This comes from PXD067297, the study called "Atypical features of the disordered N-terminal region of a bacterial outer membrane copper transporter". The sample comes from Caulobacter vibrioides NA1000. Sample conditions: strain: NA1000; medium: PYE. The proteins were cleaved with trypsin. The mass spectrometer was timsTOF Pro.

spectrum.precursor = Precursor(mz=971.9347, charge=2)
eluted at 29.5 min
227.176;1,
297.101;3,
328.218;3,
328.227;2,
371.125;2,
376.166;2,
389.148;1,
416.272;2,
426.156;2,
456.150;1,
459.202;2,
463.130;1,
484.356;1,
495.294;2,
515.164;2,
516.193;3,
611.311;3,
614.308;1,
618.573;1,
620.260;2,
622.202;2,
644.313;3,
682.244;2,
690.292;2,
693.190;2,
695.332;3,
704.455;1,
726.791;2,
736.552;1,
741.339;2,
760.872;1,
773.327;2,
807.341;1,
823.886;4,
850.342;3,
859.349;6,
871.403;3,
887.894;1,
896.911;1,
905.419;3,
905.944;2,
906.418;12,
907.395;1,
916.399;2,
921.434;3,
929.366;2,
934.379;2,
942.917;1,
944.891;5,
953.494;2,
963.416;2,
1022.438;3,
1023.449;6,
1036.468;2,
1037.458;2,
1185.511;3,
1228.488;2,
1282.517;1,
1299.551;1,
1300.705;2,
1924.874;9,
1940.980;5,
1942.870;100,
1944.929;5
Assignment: ILTSNDNYDPDRIEYD
Confidence in the match: high, 99%
Formula: C83H123N21O33
Calculated monoisotopic mass: 1941.8592 Da
Precursor error: -2.2 ppm
Intensity explained: 54%
Bonds covered: 10 of 15
Source protein: Outer membrane protein assembly factor BamA (bamA, A0A0H3C9L0)
Residues: 222-237
Organism: Caulobacter vibrioides
Precursor neutral mass: 1941.855 Da
Residues whose order the peaks leave open: S4-D6, P10-D11, R12-I13
Peak assignments:
227.176;1 [b2+],
297.101;3 [?],
328.218;3 [?],
328.227;2 [b3+],
371.125;2 [?],
376.166;2 [?],
389.148;1 [?],
416.272;2 [?],
426.156;2 [y3+],
456.150;1 [?],
459.202;2 [?],
463.130;1 [?],
484.356;1 [?],
495.294;2 [?],
515.164;2 [?],
516.193;3 [?],
611.311;3 [?],
614.308;1 [?],
618.573;1 [?],
620.260;2 [?],
622.202;2 [?],
644.313;3 [b6+],
682.244;2 [?],
690.292;2 [?],
693.190;2 [?],
695.332;3 [y5+],
704.455;1 [?],
726.791;2 [?],
736.552;1 [?],
741.339;2 [b7-NH3+],
760.872;1 [?],
773.327;2 [?],
807.341;1 [?],
823.886;4 [b14++],
850.342;3 [y14-NH3++],
859.349;6 [?],
871.403;3 [?],
887.894;1 [?],
896.911;1 [b15-NH3++],
905.419;3 [b15++],
905.944;2 [?],
906.418;12 [?],
907.395;1 [?],
916.399;2 [?],
921.434;3 [b8+],
929.366;2 [?],
934.379;2 [?],
942.917;1 [?],
944.891;5 [?],
953.494;2 [?],
963.416;2 [p-NH3++],
1022.438;3 [y8+],
1023.449;6 [?],
1036.468;2 [b9+],
1037.458;2 [?],
1185.511;3 [y9+],
1228.488;2 [?],
1282.517;1 [y10-NH3+],
1299.551;1 [y10+],
1300.705;2 [?],
1924.874;9 [?],
1940.980;5 [?],
1942.870;100 [p+],
1944.929;5 [?]